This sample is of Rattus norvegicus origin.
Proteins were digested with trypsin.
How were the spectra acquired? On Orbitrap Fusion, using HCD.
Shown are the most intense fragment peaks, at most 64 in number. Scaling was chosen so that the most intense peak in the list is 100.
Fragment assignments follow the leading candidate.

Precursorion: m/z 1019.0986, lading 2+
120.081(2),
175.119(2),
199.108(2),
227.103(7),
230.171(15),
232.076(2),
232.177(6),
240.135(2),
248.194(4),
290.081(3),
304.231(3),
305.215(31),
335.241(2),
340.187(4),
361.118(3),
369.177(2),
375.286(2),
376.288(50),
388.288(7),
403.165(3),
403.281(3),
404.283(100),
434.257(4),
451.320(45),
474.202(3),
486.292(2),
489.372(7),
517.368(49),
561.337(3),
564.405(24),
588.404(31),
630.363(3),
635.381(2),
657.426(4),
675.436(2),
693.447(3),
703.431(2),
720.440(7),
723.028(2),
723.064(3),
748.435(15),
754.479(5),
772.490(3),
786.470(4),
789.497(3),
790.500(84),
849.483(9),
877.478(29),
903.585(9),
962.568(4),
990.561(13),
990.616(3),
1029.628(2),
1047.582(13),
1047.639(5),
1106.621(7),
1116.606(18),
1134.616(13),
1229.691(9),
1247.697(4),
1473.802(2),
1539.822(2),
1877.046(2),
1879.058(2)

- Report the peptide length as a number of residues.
  The peptide has 13 residues.

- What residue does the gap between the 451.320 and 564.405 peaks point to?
  They sit 113.085 apart, and that matches leucine or isoleucine (L/I) (residue mass 113.084).

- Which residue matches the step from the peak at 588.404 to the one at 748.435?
  It works out to 160.031, which fits cysteine (C) with carbamidomethylation (residue mass 160.031).

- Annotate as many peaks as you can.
  y1 451.320, y2 564.405, y3 693.447, y4 790.500, y5 903.585, y6 990.616, y7 1047.639, b1 404.283, b2 517.368, b3 588.404, b4 748.435, b5 877.478, b6 990.561, b7 1047.582, b8 1134.616, b9 1247.697, b11 1473.802, y3-H2O 675.436, y4-H2O 772.490, y7-H2O 1029.628, b8-H2O 1116.606, b9-H2O 1229.691, a1 376.288, a2 489.372, a4 720.440, a5 849.483, a6 962.568, a8 1106.621, PE-CO internal 199.108, PE internal 227.103, AC[Carbamidomethyl] internal 232.076, C[Carbamidomethyl]E internal 290.081, LPE internal 340.187, AC[Carbamidomethyl]E internal 361.118, C[Carbamidomethyl]EL internal 403.165, IAC[Carbamidomethyl]E internal 474.202, tag ion 305.215

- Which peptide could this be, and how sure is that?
  * [TMTpro]-VIAC[Carbamidomethyl]ELGSLPELK[TMTpro] [99%]

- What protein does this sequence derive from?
  Leucine--tRNA ligase, cytoplasmic (Lars1, Q5PPJ6), residues 973 to 985.

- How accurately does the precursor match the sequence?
  The mass error is -0.5 ppm, as the calculated m/z is 1019.0991.

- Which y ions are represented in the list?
  y1, y2, y3, y4, y5, y6 and y7.